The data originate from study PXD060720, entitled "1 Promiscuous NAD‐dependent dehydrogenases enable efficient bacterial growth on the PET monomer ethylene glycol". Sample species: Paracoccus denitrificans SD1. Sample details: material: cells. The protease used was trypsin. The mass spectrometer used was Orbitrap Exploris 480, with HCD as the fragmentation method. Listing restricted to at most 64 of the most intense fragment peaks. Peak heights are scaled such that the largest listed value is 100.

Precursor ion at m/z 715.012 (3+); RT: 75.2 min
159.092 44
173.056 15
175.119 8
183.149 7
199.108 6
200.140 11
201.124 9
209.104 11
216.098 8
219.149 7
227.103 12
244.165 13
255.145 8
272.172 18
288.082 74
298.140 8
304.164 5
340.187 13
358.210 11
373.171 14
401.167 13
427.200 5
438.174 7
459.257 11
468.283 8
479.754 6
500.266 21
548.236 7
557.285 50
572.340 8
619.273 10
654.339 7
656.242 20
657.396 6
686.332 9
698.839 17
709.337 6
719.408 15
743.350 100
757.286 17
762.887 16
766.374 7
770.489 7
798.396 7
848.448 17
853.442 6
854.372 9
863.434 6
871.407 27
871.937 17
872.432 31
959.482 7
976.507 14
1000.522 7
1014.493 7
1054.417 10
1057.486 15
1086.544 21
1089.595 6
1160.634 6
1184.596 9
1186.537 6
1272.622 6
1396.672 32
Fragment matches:
mz,ion
175.12,y1+
272.17,y2+
500.27,y4+
557.29,y5+
686.33,y6+
743.35,y7+
871.41,y8+
1057.49,y9+
1186.54,y10+
1396.67,y12+
698.84,y12++
762.89,y13++
798.40,y14++
871.94,y15++
1014.49,y18++
173.06,b2+
288.08,b3+
401.17,b4+
548.24,b5+
619.27,b6+
1086.54,b10+
1272.62,b11+
255.15,y2-NH3+
854.37,y8-NH3+
427.20,y8-H2O++
863.43,y15-NH3++
373.17,a4+
709.34,precursor-NH3+++
200.14,int(AK)
340.19,int(PLE)
468.28,int(KPLE)
159.09,W immonium
872.43,y15++ 13C
Peptide candidates: {"DGDIFAKPLEWQGEGPMPR": "firm"}
Modified residues: none; Theoretical neutral mass: 2142.0204 Da; Matched intensity: 69%; Backbone bonds with an ion: 16 of 18; From protein: Ribonuclease R (rnr, A1B5Z3); Protein's organism: Paracoccus denitrificans; Neutral mass: 2142.014 Da; Stretches of unproven order: P8-L9, P16-M17